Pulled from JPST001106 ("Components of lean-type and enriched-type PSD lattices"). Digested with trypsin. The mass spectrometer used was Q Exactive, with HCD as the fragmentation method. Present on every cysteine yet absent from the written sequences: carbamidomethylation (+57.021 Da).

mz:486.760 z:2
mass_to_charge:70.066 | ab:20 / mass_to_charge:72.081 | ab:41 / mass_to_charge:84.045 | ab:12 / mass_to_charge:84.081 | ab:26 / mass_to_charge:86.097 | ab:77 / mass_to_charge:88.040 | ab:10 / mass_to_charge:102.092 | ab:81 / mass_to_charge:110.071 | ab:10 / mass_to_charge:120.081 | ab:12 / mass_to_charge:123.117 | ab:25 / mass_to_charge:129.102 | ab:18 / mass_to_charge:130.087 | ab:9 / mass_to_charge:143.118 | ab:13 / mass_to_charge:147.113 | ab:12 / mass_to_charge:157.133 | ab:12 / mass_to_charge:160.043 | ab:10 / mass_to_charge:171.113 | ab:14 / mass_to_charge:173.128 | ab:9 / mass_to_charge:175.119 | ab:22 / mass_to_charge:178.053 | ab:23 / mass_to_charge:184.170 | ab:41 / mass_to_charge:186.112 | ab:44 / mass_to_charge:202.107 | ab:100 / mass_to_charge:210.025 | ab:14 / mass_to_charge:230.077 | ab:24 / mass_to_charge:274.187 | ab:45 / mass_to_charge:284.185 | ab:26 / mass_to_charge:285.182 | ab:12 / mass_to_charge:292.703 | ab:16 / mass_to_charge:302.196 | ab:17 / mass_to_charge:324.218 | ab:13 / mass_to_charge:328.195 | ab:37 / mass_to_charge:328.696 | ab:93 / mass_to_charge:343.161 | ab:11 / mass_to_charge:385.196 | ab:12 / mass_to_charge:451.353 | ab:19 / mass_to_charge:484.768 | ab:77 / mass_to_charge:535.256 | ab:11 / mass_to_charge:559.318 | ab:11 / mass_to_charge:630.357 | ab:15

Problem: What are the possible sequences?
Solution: NDLAAVDVR
Estimated confidence: 99%

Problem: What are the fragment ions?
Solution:
imm V: 72.081
imm L/I: 86.097
imm D: 88.040
y(1)+: 175.119
b(2)+: 230.077
y(2)+: 274.187
b(3)+: 343.161
y(5)+: 559.318
y(6)+: 630.357

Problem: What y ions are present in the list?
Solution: y1, y2, y5 and y6.